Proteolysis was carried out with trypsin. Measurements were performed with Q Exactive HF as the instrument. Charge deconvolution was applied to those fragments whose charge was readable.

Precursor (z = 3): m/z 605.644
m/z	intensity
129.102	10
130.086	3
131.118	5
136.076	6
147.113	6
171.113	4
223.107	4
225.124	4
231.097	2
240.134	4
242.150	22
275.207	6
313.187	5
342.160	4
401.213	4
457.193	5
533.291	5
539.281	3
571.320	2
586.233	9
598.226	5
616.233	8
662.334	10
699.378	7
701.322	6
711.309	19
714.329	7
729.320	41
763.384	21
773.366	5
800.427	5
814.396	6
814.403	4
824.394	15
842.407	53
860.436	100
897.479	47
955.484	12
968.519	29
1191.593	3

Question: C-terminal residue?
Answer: K, that is, lysine.

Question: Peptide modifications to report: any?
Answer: None to report.

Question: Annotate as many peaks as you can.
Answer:
y1: 147.113
y2: 275.207
y4: 533.291
y5: 662.334
y6: 763.384
y7: 860.436
b5: 616.233
b6: 729.320
b7: 842.407
b8: 955.484
y1-H2O: 129.102
y1-NH3: 130.086
b5-H2O: 598.226
b6-H2O: 711.309
b7-H2O: 824.394
a2: 231.097
a6: 701.322
a7: 814.403
int. GL: 171.113
int. PTEE: 457.193
int. PTEEE: 586.233
int. PTEEEK: 714.329
Imm-Y: 136.076

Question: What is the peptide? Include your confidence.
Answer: EEYHGLILPTEEEKK (99%)

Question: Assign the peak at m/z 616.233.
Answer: m/z: 616.233 | Ion: b5 | Description: the first 5 residues (EEYHG), charge 1+